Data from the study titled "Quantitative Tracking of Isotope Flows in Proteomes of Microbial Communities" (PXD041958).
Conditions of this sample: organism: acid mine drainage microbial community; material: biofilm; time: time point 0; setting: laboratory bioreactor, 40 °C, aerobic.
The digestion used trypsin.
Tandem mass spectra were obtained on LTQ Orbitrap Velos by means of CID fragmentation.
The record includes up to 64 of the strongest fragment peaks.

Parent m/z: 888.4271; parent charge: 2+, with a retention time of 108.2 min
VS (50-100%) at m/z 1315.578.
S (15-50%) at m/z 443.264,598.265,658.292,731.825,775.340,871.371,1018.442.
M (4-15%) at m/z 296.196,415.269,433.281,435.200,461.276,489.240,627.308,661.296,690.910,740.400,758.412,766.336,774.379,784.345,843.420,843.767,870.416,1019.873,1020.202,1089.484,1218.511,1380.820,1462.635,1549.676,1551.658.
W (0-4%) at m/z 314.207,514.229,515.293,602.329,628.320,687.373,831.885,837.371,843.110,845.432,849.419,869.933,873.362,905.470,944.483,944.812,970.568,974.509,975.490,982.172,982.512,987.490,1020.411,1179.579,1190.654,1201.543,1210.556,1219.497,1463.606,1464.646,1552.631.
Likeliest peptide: LLSFPEAFSWYMER
Assignment confidence: 99%
Formula: C85H118N18O22S | Precursor error: +0.4 ppm | Matched intensity: 71% | Observed mass: 1774.840 Da | Residues whose order the peaks leave open: M12-R14
Ions assigned: 296.196 [b3-H2O] | 314.207 [b3] | 433.281 [a4] | 435.200 [y3] | 443.264 [b4-H2O] | 461.276 [b4] | 598.265 [y4] | 658.292 [y10++] | 687.373 [b6] | 731.825 [y11++] | 740.400 [b7-H2O] | 758.412 [b7] | 766.336 [y5-H2O] | 775.340 [y12++] | 784.345 [y5] | 831.885 [y13++] | 871.371 [y6] | 905.470 [b8] | 974.509 [b9-H2O] | 1018.442 [y7] | 1089.484 [y8] | 1218.511 [y9] | 1315.578 [y10] | 1462.635 [y11] | 1549.676 [y12]